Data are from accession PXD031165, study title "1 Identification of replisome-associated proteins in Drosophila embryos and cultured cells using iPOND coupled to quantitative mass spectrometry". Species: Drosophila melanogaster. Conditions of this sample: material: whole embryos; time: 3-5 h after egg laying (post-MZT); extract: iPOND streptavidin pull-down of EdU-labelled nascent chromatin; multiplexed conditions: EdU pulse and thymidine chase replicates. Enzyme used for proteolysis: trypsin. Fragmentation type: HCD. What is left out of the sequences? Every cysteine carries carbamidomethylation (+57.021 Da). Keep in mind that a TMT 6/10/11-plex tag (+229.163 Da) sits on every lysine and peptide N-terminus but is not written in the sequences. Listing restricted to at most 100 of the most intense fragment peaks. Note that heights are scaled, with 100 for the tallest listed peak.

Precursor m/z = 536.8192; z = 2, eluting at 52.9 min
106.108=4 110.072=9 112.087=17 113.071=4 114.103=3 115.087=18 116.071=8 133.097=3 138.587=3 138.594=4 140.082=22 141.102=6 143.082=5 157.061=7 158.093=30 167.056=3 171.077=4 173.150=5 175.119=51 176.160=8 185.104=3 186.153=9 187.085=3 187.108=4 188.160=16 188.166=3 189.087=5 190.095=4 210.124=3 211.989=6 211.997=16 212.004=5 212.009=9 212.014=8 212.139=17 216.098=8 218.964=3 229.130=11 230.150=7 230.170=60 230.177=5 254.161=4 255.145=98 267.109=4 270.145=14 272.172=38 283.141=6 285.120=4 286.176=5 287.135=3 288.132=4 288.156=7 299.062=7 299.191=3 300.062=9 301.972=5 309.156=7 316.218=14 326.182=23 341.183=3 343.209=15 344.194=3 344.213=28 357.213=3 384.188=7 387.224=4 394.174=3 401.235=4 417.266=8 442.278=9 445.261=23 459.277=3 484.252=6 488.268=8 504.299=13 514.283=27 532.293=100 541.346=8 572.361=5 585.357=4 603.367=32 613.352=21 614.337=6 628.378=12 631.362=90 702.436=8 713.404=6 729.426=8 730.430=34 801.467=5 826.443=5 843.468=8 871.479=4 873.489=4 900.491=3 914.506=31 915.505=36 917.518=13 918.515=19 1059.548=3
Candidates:
1. NTSVVAPR (prob. 99%)
Formula: C43[13C]4H82N13[15N]O14
Calculated mass: 1071.6239 Da
Intensity explained: 64%
Species: Drosophila melanogaster
Peak identities:
m/z 112.087: imm(R-17)
m/z 158.093: y1-17
m/z 171.077: int TS-18
m/z 175.119: y1
m/z 187.108: int SV
m/z 189.087: int TS
m/z 230.170: tag ion
m/z 254.161: y2-18
m/z 255.145: y2-17
m/z 270.145: int TSV-18
m/z 272.172: y2
m/z 286.176: int SVV
m/z 288.156: int TSV
m/z 316.218: a1
m/z 326.182: y3-17
m/z 343.209: y3
m/z 344.213: b1
m/z 357.213: int SVVA
m/z 387.224: int TSVV
m/z 417.266: a2
m/z 442.278: y4
m/z 445.261: b2
m/z 504.299: a3
m/z 514.283: b3-18
m/z 532.293: b3
m/z 541.346: y5
m/z 603.367: a4
m/z 613.352: b4-18
m/z 614.337: b4-17
m/z 628.378: y6
m/z 631.362: b4
m/z 702.436: a5
m/z 713.404: b5-17
m/z 729.426: y7
m/z 730.430: b5
m/z 801.467: b6